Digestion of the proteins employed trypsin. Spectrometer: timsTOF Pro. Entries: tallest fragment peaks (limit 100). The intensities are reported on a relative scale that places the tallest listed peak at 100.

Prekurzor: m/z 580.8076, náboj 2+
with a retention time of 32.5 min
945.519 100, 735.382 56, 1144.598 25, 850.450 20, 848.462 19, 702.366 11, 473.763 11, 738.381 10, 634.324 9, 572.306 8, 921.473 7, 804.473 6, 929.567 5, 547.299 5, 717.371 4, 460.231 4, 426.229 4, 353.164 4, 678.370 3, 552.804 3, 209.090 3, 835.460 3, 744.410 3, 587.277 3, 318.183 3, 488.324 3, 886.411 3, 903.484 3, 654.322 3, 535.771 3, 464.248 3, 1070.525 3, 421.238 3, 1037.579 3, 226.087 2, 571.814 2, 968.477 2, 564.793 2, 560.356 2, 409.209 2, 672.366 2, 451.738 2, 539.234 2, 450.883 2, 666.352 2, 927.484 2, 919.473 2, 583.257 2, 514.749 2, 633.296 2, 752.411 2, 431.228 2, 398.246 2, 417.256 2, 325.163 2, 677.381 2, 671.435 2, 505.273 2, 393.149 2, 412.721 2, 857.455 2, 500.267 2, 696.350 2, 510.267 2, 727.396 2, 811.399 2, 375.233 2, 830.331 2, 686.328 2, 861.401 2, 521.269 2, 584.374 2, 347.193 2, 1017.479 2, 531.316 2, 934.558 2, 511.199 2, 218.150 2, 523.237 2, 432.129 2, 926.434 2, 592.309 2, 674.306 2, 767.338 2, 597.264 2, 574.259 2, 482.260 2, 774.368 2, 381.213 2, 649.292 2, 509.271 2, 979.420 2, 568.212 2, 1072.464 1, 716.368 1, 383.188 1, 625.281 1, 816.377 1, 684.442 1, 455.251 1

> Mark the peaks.
* 547.299 = y(4)
* 634.324 = y(5) +S
* 735.382 = y(6) +T
* 848.462 = y(7) +I
* 945.519 = y(8) +P
* 426.229 = b(4)
* 717.371 = y(6)-H2O
* 464.248 = y(8)-H2O(2+)
* 521.269 = y(9)-H2O(2+)
* 409.209 = b(4)-NH3
* 509.271 = b(5)-H2O
* 968.477 = b(9)-H2O

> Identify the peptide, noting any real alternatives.
TNPITSSWVR (confidence 0.99)

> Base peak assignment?
m/z 945.519 represents y(8), namely the last 8 residues (PITSSWVR), charge 1+.